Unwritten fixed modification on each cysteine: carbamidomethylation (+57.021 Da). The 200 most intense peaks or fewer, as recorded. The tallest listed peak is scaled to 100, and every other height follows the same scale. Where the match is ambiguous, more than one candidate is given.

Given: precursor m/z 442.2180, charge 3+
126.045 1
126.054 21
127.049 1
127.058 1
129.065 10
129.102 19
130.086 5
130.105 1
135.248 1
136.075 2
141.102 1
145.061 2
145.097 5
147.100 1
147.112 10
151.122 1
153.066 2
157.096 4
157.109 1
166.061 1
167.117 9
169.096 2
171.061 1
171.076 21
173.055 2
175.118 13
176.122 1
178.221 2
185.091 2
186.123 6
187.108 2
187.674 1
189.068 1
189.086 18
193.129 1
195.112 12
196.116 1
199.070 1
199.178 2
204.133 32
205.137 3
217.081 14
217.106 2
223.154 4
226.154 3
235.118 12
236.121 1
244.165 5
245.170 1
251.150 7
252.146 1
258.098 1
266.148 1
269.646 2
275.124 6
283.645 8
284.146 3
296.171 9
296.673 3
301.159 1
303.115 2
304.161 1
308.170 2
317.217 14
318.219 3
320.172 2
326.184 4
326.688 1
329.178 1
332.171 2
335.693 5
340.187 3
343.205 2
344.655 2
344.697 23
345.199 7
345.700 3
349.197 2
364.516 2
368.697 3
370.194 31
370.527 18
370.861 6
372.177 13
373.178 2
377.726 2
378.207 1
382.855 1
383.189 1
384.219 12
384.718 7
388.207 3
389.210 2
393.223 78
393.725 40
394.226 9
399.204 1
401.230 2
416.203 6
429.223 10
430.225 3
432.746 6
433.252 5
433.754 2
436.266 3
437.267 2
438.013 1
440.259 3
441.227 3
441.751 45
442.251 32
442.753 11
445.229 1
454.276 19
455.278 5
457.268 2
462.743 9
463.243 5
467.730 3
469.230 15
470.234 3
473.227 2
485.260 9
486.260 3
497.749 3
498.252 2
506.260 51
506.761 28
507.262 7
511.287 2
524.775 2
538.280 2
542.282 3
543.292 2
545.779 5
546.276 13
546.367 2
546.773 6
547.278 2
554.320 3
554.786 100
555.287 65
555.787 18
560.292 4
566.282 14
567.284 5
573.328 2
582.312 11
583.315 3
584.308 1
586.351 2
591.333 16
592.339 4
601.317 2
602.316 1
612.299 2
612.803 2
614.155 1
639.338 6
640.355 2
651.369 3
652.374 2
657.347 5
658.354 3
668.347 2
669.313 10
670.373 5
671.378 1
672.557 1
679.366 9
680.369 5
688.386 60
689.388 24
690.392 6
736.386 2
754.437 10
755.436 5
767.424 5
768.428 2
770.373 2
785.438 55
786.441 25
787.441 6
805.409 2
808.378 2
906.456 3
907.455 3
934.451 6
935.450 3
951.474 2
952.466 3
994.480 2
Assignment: TDPSVRPMHER
Certainty: near certain
Precursor error: -2.4 ppm
Bond coverage: 7 of 10
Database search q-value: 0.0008
Protein's organism: Homo sapiens
Observed mass: 1323.632 Da
Order not fixed by the main ion series: V5-R6, P7-H9
Fragment ions:
y1	175.118
y2	304.161
y5	669.313
y7++	462.743
y8++	506.260
y9++	554.786
y9+++	370.194
y10++	612.299
b2	217.081
y1-H2O	157.109
y6-NH3	808.378
y7-NH3	907.455
y8-NH3	994.480
y8-NH3++	497.749
y9-H2O++	545.779
y9-NH3++	546.276
b2-H2O	199.070
a2	189.086
int. PSVR	440.259
y1 iso1	176.122
y9+++ iso1	370.527
y9+++ iso2	370.861
y7++ iso1	463.243
y8-NH3++ iso1	498.252
y8++ iso1	506.761
y8++ iso2	507.262
y9-NH3++ iso1	546.773
y9-NH3++ iso2	547.278
y9++ iso1	555.287
y9++ iso2	555.787
y10++ iso1	612.803

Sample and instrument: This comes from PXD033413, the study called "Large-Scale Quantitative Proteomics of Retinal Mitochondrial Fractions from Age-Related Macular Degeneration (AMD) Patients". The specimen is from Homo sapiens. The sample: material: retinal pigment epithelium, organelle-enriched fraction; clinical group: early AMD (Minnesota Grading System stage 2). Digestion: trypsin. The instrument used was Orbitrap Fusion Lumos.